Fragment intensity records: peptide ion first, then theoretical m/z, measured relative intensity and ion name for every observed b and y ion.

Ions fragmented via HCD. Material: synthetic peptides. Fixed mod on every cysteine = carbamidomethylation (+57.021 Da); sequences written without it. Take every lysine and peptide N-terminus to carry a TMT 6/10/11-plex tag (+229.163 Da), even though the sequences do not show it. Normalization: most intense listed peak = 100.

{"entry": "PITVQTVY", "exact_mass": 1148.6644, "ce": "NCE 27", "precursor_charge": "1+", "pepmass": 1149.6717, "peaks": [[440.307, 30, "b2"], [541.355, 33, "b3"], [640.423, 49, "b4"], [768.482, 63, "b5"], [869.529, 81, "b6"], [968.598, 100, "b7"]]}

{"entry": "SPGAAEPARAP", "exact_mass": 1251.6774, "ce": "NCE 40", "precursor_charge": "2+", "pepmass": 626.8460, "peaks": [[116.071, 17, "y1"], [187.108, 13, "y2"], [317.202, 100, "b1"], [343.209, 8, "y3"], [414.255, 10, "b2"], [468.749, 5, "y10^2+"], [471.276, 8, "b3"], [511.299, 86, "y5"], [533.796, 51, "b9^2+"], [542.314, 22, "b4"], [569.314, 7, "b10^2+"], [613.351, 35, "b5"], [640.341, 5, "y6"], [711.378, 9, "y7"], [742.393, 84, "b6"], [782.416, 6, "y8"], [839.446, 25, "b7"], [910.483, 8, "b8"], [936.490, 79, "y10"]]}

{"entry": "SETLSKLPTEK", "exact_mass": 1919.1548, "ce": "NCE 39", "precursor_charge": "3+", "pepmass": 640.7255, "peaks": [[317.202, 16, "b1"], [352.213, 3, "y4^2+"], [376.276, 42, "y1"], [446.245, 28, "b2"], [505.318, 17, "y2"], [547.292, 26, "b3"], [552.837, 57, "b6^2+"], [587.384, 7, "y6^2+"], [606.366, 14, "y3"], [609.379, 38, "b7^2+"], [630.900, 8, "y7^2+"], [657.905, 1, "b8^2+"], [660.377, 19, "b4"], [687.442, 3, "y8^2+"], [703.419, 100, "y4"], [708.429, 3, "b9^2+"], [737.966, 8, "y9^2+"], [747.409, 9, "b5"], [772.950, 5, "b10^2+"], [802.487, 3, "y10^2+"], [816.503, 15, "y5"], [1104.667, 5, "b6"], [1217.751, 2, "b7"]]}

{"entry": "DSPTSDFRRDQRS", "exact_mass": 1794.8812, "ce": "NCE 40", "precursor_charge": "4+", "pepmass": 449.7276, "peaks": [[106.050, 1, "y1"], [262.151, 3, "y2"], [273.151, 1, "y6^3+"], [322.174, 66, "y7^3+"], [331.172, 3, "y5^2+"], [345.197, 43, "b1"], [360.516, 2, "y8^3+"], [389.527, 1, "y9^3+"], [390.210, 46, "y3"], [409.223, 7, "y6^2+"], [431.225, 9, "b9^3+"], [432.229, 100, "b2"], [455.560, 7, "y11^3+"], [469.567, 6, "b10^3+"], [482.757, 4, "y7^2+"], [484.571, 4, "y12^3+"], [505.237, 4, "y4"], [540.271, 2, "y8^2+"], [583.787, 1, "y9^2+"], [630.330, 3, "b4"], [634.311, 1, "y10^2+"], [682.837, 1, "y11^2+"], [717.362, 2, "b5"], [832.389, 11, "b6"]]}

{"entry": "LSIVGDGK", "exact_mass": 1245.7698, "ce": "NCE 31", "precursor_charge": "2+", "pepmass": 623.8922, "peaks": [[343.254, 41, "b1"], [376.276, 5, "y1"], [430.286, 29, "b2"], [433.297, 100, "y2"], [543.370, 37, "b3"], [548.324, 9, "y3"], [605.346, 49, "y4"], [642.439, 33, "b4"], [699.460, 7, "b5"], [704.414, 42, "y5"], [814.487, 70, "b6"], [817.498, 14, "y6"], [871.509, 3, "b7"], [904.530, 47, "y7"]]}

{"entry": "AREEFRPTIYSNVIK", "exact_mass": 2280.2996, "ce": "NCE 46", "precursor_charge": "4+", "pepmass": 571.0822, "peaks": [[229.158, 3, "b2^2+"], [293.679, 2, "b3^2+"], [301.207, 3, "b1"], [340.193, 1, "b6^3+"], [358.200, 5, "b4^2+"], [376.276, 100, "y1"], [406.226, 4, "b8^3+"], [431.735, 2, "b5^2+"], [443.921, 3, "b9^3+"], [457.308, 2, "b2"], [489.360, 49, "y2"], [498.275, 4, "b10^3+"], [509.785, 5, "b6^2+"], [527.286, 3, "b11^3+"], [533.329, 2, "y7^2+"], [565.300, 3, "b12^3+"], [588.428, 6, "y3"], [608.835, 3, "b8^2+"], [665.377, 3, "b9^2+"], [702.471, 2, "y4"], [715.394, 3, "b4"], [746.909, 2, "b10^2+"], [789.503, 1, "y5"], [790.425, 3, "b11^2+"], [847.447, 8, "b12^2+"], [862.462, 1, "b5"]]}

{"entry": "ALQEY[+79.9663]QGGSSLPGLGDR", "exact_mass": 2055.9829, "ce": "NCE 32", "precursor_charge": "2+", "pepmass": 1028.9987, "peaks": [[175.119, 52, "y1"], [290.146, 5, "y2"], [301.207, 46, "b1"], [347.167, 17, "y3"], [414.291, 42, "b2"], [460.251, 6, "y4"], [517.273, 6, "y5"], [542.350, 33, "b3"], [614.326, 100, "y6"], [671.393, 27, "b4"], [727.410, 12, "y7"], [814.442, 10, "y8"], [901.474, 7, "y9"], [914.422, 11, "b5"], [958.495, 10, "y10"], [1015.517, 19, "y11"], [1042.481, 12, "b6"], [1099.502, 5, "b7"], [1143.575, 8, "y12"], [1156.524, 6, "b8"], [1243.556, 3, "b9"], [1330.588, 4, "b10"], [1386.605, 9, "y13"], [1443.672, 12, "b11"], [1515.648, 5, "y14"], [1597.746, 2, "b13"], [1710.830, 2, "b14"], [1756.790, 6, "y16"], [1882.879, 6, "b16"]]}

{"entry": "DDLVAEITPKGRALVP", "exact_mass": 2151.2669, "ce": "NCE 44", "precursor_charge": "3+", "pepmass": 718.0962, "peaks": [[116.071, 23, "y1"], [215.139, 9, "y2"], [345.197, 24, "b1"], [460.224, 100, "b2"], [485.324, 3, "y7^2+"], [533.850, 10, "y8^2+"], [555.361, 2, "y5"], [573.308, 65, "b3"], [584.374, 3, "y9^2+"], [612.383, 5, "y6"], [640.916, 6, "y10^2+"], [672.377, 53, "b4"], [705.438, 2, "y11^2+"], [740.956, 4, "y12^2+"], [743.414, 40, "b5"], [770.953, 2, "b10^2+"], [790.490, 3, "y13^2+"], [799.464, 3, "b11^2+"], [872.456, 49, "b6"], [877.514, 3, "b12^2+"], [969.641, 4, "y7"], [985.540, 10, "b7"], [1066.693, 16, "y8"], [1086.588, 5, "b8"], [1167.741, 7, "y9"], [1280.825, 3, "y10"], [1409.868, 2, "y11"], [1480.905, 5, "y12"]]}

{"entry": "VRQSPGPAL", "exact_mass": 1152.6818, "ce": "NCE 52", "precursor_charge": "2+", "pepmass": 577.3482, "peaks": [[132.102, 18, "y1"], [203.139, 28, "y2"], [300.192, 66, "y3"], [329.239, 100, "b1"], [350.719, 40, "b4^2+"], [357.213, 26, "y4"], [399.245, 12, "b5^2+"], [427.756, 34, "b6^2+"], [454.266, 35, "y5"], [476.282, 7, "b7^2+"], [485.340, 66, "b2"], [541.298, 4, "y6"], [613.398, 9, "b3"], [700.430, 10, "b4"], [797.483, 12, "b5"], [854.505, 23, "b6"]]}